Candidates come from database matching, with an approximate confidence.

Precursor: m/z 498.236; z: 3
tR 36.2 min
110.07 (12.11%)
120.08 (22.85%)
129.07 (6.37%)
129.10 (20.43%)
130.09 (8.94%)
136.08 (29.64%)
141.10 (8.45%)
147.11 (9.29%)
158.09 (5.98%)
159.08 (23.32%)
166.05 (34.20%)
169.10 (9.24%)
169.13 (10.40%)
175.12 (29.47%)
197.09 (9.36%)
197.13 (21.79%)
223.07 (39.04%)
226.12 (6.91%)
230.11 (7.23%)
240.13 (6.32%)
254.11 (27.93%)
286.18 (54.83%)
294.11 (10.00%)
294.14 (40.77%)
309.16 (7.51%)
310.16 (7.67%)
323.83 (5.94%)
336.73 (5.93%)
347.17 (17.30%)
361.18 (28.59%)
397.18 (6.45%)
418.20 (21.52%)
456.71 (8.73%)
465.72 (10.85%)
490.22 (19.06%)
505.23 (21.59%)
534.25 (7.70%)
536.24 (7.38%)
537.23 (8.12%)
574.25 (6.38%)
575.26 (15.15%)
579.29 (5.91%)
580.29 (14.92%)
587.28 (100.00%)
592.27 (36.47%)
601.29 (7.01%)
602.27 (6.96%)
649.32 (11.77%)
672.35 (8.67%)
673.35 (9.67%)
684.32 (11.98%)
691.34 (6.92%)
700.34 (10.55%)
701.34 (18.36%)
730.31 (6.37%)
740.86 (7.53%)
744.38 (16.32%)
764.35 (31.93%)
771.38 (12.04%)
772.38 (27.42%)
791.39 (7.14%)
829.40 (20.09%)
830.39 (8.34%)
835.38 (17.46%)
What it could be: {"KYDEIDAAPEE(+57.02)R": "70%"}
Labelled peaks:
136.08 → immonium Y
158.09 → y1-NH3
175.12 → y1
240.13 → int AAP
294.14 → y4++
361.18 → y2
490.22 → y3
536.24 → b4
587.28 → y4
592.27 → y10-H2O++
649.32 → b5
764.35 → b6
835.38 → b7

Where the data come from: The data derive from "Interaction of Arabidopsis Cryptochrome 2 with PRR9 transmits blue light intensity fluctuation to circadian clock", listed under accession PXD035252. Sample organism: Arabidopsis thaliana. Sample conditions: genotype: PRR9:PRR9-GFP transgenic; material: seedlings; treatment: blue light 40 µmol m-2 s-1; time: 5 h blue light from ZT0 (ZT5); medium: MS medium with 3% sucrose; extract: GFP-Trap immunoprecipitation of PRR9-GFP, on-bead trypsin digest. The proteins underwent trypsin digestion. Spectra were acquired by HCD fragmentation; the instrument was Orbitrap Fusion Lumos.